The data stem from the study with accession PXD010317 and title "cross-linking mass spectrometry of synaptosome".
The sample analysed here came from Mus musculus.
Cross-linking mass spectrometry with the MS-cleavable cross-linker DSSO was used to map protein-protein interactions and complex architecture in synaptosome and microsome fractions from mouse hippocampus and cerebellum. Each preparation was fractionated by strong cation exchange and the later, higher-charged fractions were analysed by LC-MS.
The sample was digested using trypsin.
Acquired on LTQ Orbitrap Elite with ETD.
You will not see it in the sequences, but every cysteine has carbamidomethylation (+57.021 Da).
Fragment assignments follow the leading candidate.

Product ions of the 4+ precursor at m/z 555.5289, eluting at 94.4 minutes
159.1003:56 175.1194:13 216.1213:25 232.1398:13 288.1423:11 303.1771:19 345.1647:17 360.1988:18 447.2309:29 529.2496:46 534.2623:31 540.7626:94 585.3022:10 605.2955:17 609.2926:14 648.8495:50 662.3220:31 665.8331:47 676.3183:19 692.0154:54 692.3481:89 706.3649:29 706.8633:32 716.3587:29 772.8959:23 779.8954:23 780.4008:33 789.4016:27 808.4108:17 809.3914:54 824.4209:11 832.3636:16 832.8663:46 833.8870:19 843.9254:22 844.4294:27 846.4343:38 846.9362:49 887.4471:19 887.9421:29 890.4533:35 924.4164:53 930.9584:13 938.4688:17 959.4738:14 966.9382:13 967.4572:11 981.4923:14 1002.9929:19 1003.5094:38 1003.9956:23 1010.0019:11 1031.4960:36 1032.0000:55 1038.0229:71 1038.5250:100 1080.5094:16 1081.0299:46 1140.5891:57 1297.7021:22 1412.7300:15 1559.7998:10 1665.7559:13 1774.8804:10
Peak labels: 175.1194 (y1); 232.1398 (y2); 159.1003 (z1); 216.1213 (z2); 345.1647 (z3); 529.2496 (z5); 676.3183 (z6); 789.4016 (z7); 890.4533 (z8); 1140.5891 (z10); 648.8495 (z11^2); 706.3649 (z12^2); 779.8954 (z13^2); 808.4108 (z14^2); 843.9254 (z15^2); 887.4471 (z16^2); 930.9584 (z17^2); 959.4738 (z18^2); 692.0154 (z19^3); 303.1771 (c2); 360.1988 (c3); 447.2309 (c4); 534.2623 (c5); 605.2955 (c6); 662.3220 (c7); 809.3914 (c8); 924.4164 (c9); 1080.5094 (c10); 540.7626 (c10^2); 609.2926 (c11^2); 665.8331 (c12^2); 716.3587 (c13^2); 772.8959 (c14^2); 846.4343 (c15^2); 938.4688 (c17^2); 1002.9929 (c18^2); 1297.7021 (z11+1); 1412.7300 (z12+1); 1559.7998 (z13+1); 1774.8804 (z16+1); 692.3481 (z19^3 M+1); 706.8633 (z12^2 M+1); 780.4008 (z13^2 M+1); 844.4294 (z15^2 M+1); 846.9362 (c15^2 M+1); 887.9421 (z16^2 M+1)
ID: (+42.01)-SRGSSAGFDRHITIFSPEGR, probability 99%
Modifications: acetylation on the N-terminus
Share of listed intensity explained: 72%
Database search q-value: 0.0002
Source protein: Proteasome subunit alpha type-6 (Psma6, Q9QUM9)
Species: Mus musculus